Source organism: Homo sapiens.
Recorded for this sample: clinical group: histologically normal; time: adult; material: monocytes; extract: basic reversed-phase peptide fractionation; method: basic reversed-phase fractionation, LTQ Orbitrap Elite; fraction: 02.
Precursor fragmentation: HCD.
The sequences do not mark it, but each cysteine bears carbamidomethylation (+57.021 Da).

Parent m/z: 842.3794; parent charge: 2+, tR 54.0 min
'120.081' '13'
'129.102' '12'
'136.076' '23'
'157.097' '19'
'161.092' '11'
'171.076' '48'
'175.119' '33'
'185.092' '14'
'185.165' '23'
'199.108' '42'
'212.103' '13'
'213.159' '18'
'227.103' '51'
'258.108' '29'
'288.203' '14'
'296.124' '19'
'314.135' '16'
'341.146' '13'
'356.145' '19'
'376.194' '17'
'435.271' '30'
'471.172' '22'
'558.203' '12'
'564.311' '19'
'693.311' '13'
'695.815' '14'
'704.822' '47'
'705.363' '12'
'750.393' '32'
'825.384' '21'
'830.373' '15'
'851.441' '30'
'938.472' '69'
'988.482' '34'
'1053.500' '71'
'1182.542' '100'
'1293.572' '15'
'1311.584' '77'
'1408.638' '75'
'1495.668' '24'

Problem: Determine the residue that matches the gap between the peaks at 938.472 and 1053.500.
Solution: Measured gap 115.028 versus residue mass 115.027: a match to aspartate (D).

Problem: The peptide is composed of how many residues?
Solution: 14 amino acid residues.

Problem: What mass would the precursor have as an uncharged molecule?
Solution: 1682.744 Da [(m/z − 1.00728) × 2].

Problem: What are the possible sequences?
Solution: STSPEEDSTWEFLR - 0.99

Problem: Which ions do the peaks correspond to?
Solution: 120.081 imm. F, 157.097 internal SP-CO, 161.092 a_2, 171.076 b_2-H2O, 175.119 y_1, 185.092 internal SP, 199.108 internal PE-CO, 227.103 internal PE, 258.108 b_3-H2O, 288.203 y_2, 296.124 internal SPE-H2O, 314.135 internal SPE, 356.145 internal PEE, 435.271 y_3, 471.172 internal PEED, 558.203 internal PEEDS, 564.311 y_4, 695.815 y_11-H2O++, 704.822 y_11++, 750.393 y_5, 851.441 y_6, 938.472 y_7, 1053.500 y_8, 1182.542 y_9, 1293.572 y_10-H2O, 1311.584 y_10, 1408.638 y_11, 1495.668 y_12

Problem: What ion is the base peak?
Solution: It is y_9 at m/z 1182.542: the last 9 residues (EDSTWEFLR), charge 1+.